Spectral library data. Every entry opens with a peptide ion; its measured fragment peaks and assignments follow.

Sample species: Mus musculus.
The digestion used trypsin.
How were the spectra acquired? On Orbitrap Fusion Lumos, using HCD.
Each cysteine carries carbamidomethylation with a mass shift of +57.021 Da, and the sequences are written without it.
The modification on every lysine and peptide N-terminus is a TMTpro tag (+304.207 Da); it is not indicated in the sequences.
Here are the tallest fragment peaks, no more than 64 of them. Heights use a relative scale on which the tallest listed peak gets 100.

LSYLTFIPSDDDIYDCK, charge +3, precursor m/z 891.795
<peaks>
178.260	100
864.517	57 <b5-H2O>
120.081	55 <imm F>
882.525	38 <b5>
668.395	37 <b3>
611.353	35 <y2>
530.174	31 <internal-PSDDD>
889.444	30 <y4>
781.480	29 <b4>
1011.585	28 <b6-H2O>
451.321	27 <y1>
502.247	25
1029.594	24 <b6>
418.300	19 <b1>
432.762	18
136.076	18 <imm Y>
726.377	16 <y3>
505.331	16 <b2>
1142.683	15 <b7>
752.361	12
305.215	12 <tag ion>
230.171	12
466.729	12
415.146	10 <internal-PSDD>
1001.612	9
615.264	9
158.964	9
388.289	9
166.053	8
110.071	8
1531.707	7 <y10>
567.797	7
306.795	7
1117.569	7
178.253	6
265.121	6
268.605	6
451.085	6
185.092	5 <internal-PS>
300.119	5 <internal-PSD>
186.013	5
104.107	5
175.488	5
189.661	5
146.632	4
113.607	4
123.420	4
139.268	4
102.866	4
106.790	4
103.959	3
101.770	3
</peaks>
Confidence: confident